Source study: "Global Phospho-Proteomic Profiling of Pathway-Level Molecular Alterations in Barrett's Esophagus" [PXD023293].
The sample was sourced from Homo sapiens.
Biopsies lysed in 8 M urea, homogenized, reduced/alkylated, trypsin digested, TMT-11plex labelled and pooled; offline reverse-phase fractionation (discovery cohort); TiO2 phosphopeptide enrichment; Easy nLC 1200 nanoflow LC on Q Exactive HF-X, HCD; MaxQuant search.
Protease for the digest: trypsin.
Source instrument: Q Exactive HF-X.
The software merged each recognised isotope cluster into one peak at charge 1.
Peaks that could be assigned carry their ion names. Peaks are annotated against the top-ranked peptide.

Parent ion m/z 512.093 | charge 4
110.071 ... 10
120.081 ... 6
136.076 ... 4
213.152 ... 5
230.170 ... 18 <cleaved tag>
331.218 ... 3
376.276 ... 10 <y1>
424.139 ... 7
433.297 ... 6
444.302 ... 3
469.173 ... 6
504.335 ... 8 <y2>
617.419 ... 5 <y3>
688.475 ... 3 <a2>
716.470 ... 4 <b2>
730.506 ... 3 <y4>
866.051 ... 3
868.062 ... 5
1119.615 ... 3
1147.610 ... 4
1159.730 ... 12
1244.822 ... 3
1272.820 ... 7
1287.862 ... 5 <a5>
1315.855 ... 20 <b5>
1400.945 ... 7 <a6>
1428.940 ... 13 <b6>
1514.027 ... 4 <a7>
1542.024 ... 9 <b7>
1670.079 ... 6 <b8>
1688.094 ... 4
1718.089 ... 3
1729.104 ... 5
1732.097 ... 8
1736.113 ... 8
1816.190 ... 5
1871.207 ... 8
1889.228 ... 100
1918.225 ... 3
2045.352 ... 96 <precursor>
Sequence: [TMT6plex]-K[TMT6plex]ELK[TMT6plex]ELIQK[TMT6plex]
Assignment confidence: good, 95%
Other possibilities: -
PTMs: a TMT 6/10/11-plex tag on the N-terminus, a TMT 6/10/11-plex tag on K1, a TMT 6/10/11-plex tag on K4 and a TMT 6/10/11-plex tag on K9
Theoretical neutral mass: 2044.3431 Da
Bonds covered: 5 of 8
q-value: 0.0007
Protein's organism: Homo sapiens
Residues whose order the peaks leave open: K1-E2, L3-E5